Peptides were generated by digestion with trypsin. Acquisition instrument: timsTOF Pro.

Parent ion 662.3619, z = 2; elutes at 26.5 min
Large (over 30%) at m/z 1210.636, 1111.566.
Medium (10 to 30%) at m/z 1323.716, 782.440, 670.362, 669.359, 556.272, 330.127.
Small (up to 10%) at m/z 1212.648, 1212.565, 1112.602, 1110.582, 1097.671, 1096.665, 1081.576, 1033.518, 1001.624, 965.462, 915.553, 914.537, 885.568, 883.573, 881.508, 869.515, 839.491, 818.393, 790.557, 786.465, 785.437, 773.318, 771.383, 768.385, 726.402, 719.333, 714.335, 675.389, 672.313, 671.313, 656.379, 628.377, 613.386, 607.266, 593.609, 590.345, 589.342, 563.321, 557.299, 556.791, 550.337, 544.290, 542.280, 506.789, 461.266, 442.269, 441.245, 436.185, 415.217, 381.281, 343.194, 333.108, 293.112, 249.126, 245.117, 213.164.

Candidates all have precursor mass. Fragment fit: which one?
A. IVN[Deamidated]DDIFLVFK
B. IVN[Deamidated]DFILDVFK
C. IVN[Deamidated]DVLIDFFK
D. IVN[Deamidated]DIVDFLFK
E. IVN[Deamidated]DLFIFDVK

(C)

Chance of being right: 98%
Annotated peaks:
int VN[Deamidated]D	330.13
y_3	441.25
b_5	542.28
y_4	556.27
y_5	669.36
y_6	782.44
y_7	881.51
y_9	1111.57
y_10	1210.64
p	1323.72